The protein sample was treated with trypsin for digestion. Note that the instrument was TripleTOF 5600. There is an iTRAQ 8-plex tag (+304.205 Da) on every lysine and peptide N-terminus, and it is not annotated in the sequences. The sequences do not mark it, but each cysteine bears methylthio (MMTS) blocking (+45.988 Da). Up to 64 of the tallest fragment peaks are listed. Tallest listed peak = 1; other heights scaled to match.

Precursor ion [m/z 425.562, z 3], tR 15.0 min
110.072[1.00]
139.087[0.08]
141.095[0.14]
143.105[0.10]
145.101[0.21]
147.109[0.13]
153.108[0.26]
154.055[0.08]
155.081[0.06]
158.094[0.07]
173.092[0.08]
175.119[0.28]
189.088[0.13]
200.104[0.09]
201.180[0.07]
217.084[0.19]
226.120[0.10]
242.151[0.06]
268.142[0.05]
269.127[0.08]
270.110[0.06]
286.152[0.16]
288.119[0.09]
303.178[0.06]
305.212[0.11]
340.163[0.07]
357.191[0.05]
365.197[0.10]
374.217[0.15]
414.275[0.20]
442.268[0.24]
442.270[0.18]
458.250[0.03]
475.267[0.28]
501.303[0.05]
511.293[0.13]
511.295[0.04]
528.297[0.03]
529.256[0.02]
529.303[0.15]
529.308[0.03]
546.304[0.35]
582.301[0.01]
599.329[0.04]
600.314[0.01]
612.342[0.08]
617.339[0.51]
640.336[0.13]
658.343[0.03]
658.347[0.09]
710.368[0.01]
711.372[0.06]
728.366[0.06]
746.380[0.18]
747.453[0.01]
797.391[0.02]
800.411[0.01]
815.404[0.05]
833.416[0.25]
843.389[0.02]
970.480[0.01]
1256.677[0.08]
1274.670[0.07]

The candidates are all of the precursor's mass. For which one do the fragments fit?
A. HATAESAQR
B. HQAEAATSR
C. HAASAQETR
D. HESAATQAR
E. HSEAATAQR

The answer is HSEAATAQR, option E.

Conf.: 0.99
Ion assignments:
mz,ion
175.119,y1 +R
303.178,y2 +Q
374.217,y3 +A
475.267,y4 +T
546.304,y5 +A
617.339,y6 +A
746.380,y7 +E
833.416,y8 +S
442.270,b1 +H
529.303,b2 +S
658.347,b3 +E
365.197,b4++ +A
800.411,b5 +A
158.094,y1-NH3
286.152,y2-NH3
357.191,y3-NH3
528.297,y5-H2O
599.329,y6-H2O
600.314,y6-NH3
728.366,y7-H2O
815.404,y8-H2O
511.293,b2-H2O
640.336,b3-H2O
711.372,b4-H2O
414.275,a1
501.303,a2
1274.670,prec
155.081,int(AT-H2O)
173.092,int(AT)
189.088,int(SE-CO)
200.104,int(AQ)
217.084,int(SE)
270.110,int(SEA-H2O)
288.119,int(SEA)
110.072,Imm-H
305.212,cleaved tag